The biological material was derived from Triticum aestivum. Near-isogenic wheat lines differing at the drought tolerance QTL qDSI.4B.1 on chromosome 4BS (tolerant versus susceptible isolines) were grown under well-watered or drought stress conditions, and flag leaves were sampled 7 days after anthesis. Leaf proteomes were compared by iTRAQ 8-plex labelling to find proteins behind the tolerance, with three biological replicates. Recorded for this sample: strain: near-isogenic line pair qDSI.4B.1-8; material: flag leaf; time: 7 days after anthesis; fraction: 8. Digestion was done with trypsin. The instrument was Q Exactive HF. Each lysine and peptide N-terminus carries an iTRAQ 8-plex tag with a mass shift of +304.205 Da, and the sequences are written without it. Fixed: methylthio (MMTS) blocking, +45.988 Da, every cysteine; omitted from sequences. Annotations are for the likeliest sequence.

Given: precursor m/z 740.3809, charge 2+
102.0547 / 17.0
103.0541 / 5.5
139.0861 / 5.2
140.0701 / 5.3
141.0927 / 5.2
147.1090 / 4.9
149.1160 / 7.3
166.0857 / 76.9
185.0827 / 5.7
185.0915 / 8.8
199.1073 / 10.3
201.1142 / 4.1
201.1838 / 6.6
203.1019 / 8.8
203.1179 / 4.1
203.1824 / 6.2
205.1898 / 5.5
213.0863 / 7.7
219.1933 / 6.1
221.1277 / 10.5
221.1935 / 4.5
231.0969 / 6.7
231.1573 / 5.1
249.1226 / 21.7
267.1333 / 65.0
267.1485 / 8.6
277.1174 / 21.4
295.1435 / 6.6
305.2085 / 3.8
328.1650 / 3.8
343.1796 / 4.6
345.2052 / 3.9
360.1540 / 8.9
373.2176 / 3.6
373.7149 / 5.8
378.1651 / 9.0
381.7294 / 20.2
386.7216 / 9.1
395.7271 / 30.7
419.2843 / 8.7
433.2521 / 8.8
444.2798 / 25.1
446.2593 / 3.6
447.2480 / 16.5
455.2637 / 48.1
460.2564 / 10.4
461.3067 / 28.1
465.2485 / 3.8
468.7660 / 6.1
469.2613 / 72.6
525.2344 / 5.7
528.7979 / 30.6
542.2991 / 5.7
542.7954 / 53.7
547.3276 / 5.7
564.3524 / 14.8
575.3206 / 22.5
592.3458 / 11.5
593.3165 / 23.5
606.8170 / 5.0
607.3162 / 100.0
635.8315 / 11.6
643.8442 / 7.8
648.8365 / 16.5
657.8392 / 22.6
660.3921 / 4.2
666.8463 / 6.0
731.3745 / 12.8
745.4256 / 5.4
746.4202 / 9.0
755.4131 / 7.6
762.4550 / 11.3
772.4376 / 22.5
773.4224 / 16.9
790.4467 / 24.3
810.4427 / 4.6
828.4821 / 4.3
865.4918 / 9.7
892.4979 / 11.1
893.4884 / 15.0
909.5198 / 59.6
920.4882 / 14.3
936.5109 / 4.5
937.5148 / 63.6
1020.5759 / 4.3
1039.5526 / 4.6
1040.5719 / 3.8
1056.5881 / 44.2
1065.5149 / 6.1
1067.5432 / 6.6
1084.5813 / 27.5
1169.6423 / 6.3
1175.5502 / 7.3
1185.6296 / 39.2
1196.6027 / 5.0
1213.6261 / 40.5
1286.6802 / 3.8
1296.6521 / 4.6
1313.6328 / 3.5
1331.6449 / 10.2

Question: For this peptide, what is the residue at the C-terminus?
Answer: Phenylalanine [F].

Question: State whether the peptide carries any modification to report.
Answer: No, there is none to report.

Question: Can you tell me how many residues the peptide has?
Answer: 9 amino acid residues.

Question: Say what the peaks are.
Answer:
m/z 102.0547: immonium E
m/z 166.0857: y1
m/z 199.1073: int PT
m/z 203.1019: int ET-CO
m/z 213.0863: int ET-H2O
m/z 231.0969: int ET
m/z 249.1226: y2-H2O
m/z 267.1333: y2
m/z 267.1485: int FF-CO
m/z 277.1174: int FE
m/z 295.1435: int FF
m/z 305.2085: cleaved tag
m/z 378.1651: y3-H2O
m/z 386.7216: b4-H2O++
m/z 395.7271: b4++
m/z 460.2564: b5-H2O++
m/z 461.3067: b1
m/z 469.2613: b5++
m/z 525.2344: y4-H2O
m/z 542.7954: b6++
m/z 564.3524: a2
m/z 575.3206: b2-NH3
m/z 592.3458: b2
m/z 607.3162: b7++
m/z 648.8365: b8-H2O++
m/z 657.8392: b8++
m/z 731.3745: prec-H2O++
m/z 762.4550: a4
m/z 772.4376: b4-H2O
m/z 773.4224: b4-NH3
m/z 790.4467: b4
m/z 909.5198: a5
m/z 920.4882: b5-NH3
m/z 937.5148: b5
m/z 1056.5881: a6
m/z 1084.5813: b6
m/z 1185.6296: a7
m/z 1196.6027: b7-NH3
m/z 1213.6261: b7
m/z 1296.6521: b8-H2O

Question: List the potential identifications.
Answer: RMPTFFETF (99%)